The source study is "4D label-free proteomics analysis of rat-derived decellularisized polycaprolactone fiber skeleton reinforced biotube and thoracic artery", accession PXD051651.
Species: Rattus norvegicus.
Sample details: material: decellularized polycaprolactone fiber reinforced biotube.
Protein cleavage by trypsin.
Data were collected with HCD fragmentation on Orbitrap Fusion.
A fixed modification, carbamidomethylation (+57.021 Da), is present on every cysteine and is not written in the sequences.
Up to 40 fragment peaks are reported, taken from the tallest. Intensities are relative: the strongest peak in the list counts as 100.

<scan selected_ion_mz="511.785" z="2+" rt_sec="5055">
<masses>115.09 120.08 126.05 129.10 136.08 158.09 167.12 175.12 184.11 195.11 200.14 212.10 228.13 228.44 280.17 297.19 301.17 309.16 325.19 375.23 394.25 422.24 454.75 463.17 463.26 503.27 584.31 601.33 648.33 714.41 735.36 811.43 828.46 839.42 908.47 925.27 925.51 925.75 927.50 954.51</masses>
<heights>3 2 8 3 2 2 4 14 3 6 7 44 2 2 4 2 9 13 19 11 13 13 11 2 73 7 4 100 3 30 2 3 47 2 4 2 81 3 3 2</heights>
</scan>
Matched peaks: 158.09 y1-17; 167.12 a2; 175.12 y1; 184.11 int(PN-28); 195.11 b2; 200.14 int(NL-28); 212.10 int(PN); 228.13 int(NL); 301.17 y5^2; 309.16 b3; 325.19 int(PNL); 375.23 y3; 394.25 a4; 422.24 b4; 454.75 y8-17^2; 463.26 y8^2; 503.27 parent-17^2; 584.31 y5-17; 601.33 y5; 714.41 y6; 735.36 b7; 811.43 y7-17; 828.46 y7; 925.51 y8
First choice: PPNLPESLR
Estimated confidence: very strong
Lower-ranked matches: none close
Chemical formula: C45H75N13O14
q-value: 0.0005
Taxon: Rattus norvegicus
Precursor neutral mass: 1021.555 Da
Specificity: one end was not made by the enzyme